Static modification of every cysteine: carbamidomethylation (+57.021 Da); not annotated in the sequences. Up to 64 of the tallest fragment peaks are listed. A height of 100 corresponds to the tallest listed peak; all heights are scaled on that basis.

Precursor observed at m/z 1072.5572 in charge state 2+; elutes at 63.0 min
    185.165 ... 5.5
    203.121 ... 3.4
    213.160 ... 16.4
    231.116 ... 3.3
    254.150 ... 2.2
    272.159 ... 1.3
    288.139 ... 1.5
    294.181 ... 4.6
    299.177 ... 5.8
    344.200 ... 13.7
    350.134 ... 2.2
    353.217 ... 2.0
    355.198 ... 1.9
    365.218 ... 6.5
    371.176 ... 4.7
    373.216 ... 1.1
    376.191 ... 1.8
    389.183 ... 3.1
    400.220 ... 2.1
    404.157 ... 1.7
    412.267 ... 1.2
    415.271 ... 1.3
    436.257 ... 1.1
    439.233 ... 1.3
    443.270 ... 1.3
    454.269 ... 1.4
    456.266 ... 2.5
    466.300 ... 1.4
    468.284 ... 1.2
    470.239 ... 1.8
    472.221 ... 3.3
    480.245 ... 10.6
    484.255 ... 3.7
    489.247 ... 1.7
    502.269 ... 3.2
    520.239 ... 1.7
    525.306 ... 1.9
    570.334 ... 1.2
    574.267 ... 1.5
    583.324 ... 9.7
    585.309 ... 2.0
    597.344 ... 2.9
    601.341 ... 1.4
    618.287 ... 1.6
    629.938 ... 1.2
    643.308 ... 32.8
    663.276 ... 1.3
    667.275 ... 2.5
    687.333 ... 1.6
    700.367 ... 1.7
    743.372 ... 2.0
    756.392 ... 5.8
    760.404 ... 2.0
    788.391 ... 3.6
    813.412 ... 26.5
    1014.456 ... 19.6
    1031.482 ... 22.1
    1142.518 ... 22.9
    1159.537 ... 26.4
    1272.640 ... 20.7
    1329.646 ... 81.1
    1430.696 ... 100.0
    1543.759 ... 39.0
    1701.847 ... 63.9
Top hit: IVMVGTLTGLQW[Dioxidation]GIYDAFK
Estimated probability: 0.90
Mods: dioxidation on W12
Molecular formula: C100H154N22O28S
Monoisotopic mass: 2143.1024 Da
Mass error: -1.2 ppm
Cleavages seen: 14 of 18
Protein: Mitochondrial phosphate carrier protein (PPAR00522_LOCUS16904, A0A7S0V9K2)
Measured neutral mass: 2143.100 Da
Stretches of unproven order: I1-V2, G5-T6, G9-L10, F18-K19
Assigned peaks: 294.18 [y2]; 365.22 [y3]; 480.25 [y4]; 643.31 [y5]; 756.39 [y6]; 813.41 [y7]; 1031.48 [y8]; 1159.54 [y9]; 1329.65 [y11]; 1430.70 [y12]; 1701.85 [y15]; 213.16 [b2]; 344.20 [b3]; 443.27 [b4]; 601.34 [b6]; 1014.46 [y8-NH3]; 1142.52 [y9-NH3]; 583.32 [b6-H2O]; 185.17 [a2]; 415.27 [a4]; 203.12 [internal VM-CO]; 231.12 [internal VM]; 254.15 [internal GTL-H2O]; 272.16 [internal GTL]; 288.14 [internal MVG]; 350.13 [internal YDA]; 389.18 [internal W[Dioxidation]GI]; 400.22 [internal TGLQ]; 404.16 [internal QW[Dioxidation]G]

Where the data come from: Sample source (organism): Polytomella sp. SAG 198.80. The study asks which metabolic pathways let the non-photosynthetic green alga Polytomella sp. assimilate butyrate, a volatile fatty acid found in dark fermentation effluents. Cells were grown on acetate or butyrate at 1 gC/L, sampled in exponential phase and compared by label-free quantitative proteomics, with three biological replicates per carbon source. Experimental condition: strain: SAG 198.80; material: cells; medium: HBP medium with butyrate (1 gC/L); time: exponential growth phase. Proteins were digested with trypsin. Source instrument: Q Exactive HF.